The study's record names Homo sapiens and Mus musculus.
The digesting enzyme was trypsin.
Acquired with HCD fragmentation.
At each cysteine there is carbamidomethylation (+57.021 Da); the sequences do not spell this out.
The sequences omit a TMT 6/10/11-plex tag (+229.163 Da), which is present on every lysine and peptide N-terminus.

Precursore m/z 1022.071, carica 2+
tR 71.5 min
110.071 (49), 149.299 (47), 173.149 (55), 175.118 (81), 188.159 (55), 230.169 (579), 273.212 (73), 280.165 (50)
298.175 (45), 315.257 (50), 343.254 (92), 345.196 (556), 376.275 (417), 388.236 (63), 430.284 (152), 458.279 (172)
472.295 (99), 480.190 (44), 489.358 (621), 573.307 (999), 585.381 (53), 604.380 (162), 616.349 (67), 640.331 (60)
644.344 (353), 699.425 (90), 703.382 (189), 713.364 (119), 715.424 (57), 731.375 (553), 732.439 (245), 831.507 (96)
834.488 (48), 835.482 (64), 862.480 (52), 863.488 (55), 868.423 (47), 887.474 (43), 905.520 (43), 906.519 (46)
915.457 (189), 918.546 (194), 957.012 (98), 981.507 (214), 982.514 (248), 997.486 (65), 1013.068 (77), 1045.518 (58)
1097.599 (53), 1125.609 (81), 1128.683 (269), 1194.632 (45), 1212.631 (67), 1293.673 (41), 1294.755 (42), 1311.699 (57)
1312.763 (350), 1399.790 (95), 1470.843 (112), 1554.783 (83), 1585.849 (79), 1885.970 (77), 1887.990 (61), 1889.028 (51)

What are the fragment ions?
* 230.169 = intact tag
* 280.165 = int(SPL-H2O)
* 298.175 = int(SPL)
* 345.196 = b(1)
* 376.275 = y(1)
* 430.284 = a(2)
* 458.279 = b(2)
* 489.358 = y(2)
* 573.307 = b(3)
* 604.380 = y(3)
* 616.349 = a(4)
* 640.331 = int(PLSVQD)
* 644.344 = b(4)
* 703.382 = a(5)
* 713.364 = b(5)-H2O
* 715.424 = y(4)-NH3
* 731.375 = b(5)
* 732.439 = y(4)
* 831.507 = y(5)
* 915.457 = b(7)
* 918.546 = y(6)
* 1013.068 = precursor-H2O++
* 1097.599 = a(9)
* 1125.609 = b(9)
* 1128.683 = y(8)
* 1194.632 = b(10)-H2O
* 1212.631 = b(10)
* 1293.673 = b(11)-H2O
* 1294.755 = y(10)-H2O
* 1311.699 = b(11)
* 1312.763 = y(10)
* 1399.790 = y(11)
* 1470.843 = y(12)
* 1554.783 = b(13)
* 1585.849 = y(13)

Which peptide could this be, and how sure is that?
DIDASPSPLSVQDLK
Estimated probability: 99%